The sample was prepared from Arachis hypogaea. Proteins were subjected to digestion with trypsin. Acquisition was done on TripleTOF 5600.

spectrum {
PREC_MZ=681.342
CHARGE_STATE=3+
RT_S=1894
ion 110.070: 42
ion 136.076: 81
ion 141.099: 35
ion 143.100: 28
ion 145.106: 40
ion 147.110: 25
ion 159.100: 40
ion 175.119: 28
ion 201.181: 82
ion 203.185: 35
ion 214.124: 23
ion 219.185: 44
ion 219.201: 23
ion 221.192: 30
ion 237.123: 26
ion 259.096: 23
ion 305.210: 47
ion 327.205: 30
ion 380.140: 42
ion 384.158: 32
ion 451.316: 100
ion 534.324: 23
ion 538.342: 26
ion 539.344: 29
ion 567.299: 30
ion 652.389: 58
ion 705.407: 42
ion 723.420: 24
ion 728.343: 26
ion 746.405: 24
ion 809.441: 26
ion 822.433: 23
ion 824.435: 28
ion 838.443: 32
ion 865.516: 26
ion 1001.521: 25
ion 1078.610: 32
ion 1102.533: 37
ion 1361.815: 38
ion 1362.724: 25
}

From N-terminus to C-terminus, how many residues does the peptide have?
Residue count: 16.

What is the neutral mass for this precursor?
It comes to 2041.004 Da, via (m/z − 1.00728) × 3.

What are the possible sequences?
  DGQTLNVLVTYDANSK[iTRAQ8plex]: high

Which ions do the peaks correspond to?
y_1: 451.316
Imm-Y: 136.076
y_3: 652.389
whole tag: 305.210
int(TYD): 380.140
y_4-H2O: 705.407
y_7: 1102.533
b_4-H2O: 384.158
y_5: 838.443
b_8-NH3: 824.435
b_7: 728.343
y_2: 538.342
y_6: 1001.521
y_4: 723.420